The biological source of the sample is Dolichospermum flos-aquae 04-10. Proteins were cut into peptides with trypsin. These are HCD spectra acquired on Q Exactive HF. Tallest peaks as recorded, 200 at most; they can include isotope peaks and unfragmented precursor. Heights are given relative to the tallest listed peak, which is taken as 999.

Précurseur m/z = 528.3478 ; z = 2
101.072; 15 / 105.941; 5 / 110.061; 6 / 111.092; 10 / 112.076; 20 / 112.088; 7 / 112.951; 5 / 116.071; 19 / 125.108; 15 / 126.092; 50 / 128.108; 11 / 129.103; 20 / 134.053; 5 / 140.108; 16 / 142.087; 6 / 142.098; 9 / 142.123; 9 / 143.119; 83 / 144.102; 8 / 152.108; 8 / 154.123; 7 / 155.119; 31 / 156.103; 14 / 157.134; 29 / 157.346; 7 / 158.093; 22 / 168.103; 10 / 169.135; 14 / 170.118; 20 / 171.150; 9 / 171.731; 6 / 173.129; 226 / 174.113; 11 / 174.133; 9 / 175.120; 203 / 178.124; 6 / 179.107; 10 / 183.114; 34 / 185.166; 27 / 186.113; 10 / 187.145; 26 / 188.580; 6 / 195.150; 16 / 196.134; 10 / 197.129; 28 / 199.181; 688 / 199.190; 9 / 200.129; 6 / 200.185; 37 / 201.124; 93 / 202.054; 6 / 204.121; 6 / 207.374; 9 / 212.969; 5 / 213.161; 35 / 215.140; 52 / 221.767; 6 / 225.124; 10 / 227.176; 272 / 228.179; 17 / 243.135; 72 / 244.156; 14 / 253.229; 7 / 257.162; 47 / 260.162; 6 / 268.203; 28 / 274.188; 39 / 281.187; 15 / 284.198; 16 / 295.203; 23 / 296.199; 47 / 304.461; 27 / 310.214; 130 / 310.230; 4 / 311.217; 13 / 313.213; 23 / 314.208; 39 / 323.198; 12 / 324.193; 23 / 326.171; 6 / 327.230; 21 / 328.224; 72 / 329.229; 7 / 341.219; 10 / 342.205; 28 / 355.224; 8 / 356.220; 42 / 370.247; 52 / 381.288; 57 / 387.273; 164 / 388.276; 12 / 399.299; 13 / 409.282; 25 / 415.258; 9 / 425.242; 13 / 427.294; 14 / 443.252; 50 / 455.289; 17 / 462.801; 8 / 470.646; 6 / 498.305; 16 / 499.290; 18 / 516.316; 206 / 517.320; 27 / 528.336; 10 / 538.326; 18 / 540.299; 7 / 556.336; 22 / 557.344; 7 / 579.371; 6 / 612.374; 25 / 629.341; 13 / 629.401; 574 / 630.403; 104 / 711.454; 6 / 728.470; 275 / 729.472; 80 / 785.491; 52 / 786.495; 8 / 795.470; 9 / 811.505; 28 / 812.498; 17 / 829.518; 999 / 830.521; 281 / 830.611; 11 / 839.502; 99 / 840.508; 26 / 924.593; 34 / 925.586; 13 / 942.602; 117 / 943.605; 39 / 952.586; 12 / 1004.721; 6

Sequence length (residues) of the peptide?
Residue count: 9.

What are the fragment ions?
829.518 (y7), 199.181 (a2), 629.401 (y5), 830.521 (y7 iso1), 728.470 (y6), 227.176 (b2), 173.129 (internal-TV-CO), 516.316 (y4), 175.120 (y1), 387.273 (y3), 310.214 (b3-H2O), 942.602 (y8), 630.403 (y5 iso1), 201.124 (internal-TV), 729.472 (y6 iso1), 243.135 (internal-LE), 328.224 (b3), 370.247 (y3-NH3), 215.140 (internal-LT), 443.252 (internal-TVLE), 296.199 (internal-LTV-H2O), 257.162 (y2-NH3), 356.220 (internal-LEL), 943.605 (y8 iso1), 314.208 (internal-LTV), 274.188 (y2), 200.185 (a2 iso1), 213.161 (internal-VL), 183.114 (internal-TV-H2O), 924.593 (y8-H2O), 342.205 (internal-VLE), 811.505 (y7-H2O), 197.129 (internal-LT-H2O), 517.320 (y4 iso1), 185.166 (internal-VL-CO), 187.145 (internal-LT-CO), 612.374 (y5-NH3), 409.282 (b4-H2O), 324.193 (internal-VLE-H2O), 158.093 (y1-NH3), 499.290 (y4-NH3), 228.179 (b2 iso1), 455.289 (internal-VLEL), 812.498 (y7-NH3), 498.305 (y4-H2O), 427.294 (b4), 399.299 (a4), 311.217 (b3-H2O iso1), 388.276 (y3 iso1), 225.124 (internal-LE-H2O), 174.133 (internal-TV-CO iso1), 462.801 (y8-H2O++), 329.229 (b3 iso1), 112.088 (immonium R-NH3)

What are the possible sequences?
LLTVLELVR
Confidence in the match: 99%
Competing matches: none

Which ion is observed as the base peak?
The peak at m/z 829.518 belongs to y7, i.e. the last 7 residues (TVLELVR), charge 1+.

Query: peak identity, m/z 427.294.
The signal at m/z 427.294 corresponds to b4, namely the first 4 residues (LLTV), charge 1+.

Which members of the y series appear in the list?
y1, y2, y3, y4, y5, y6, y7 and y8.

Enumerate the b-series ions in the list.
b2, b3 and b4.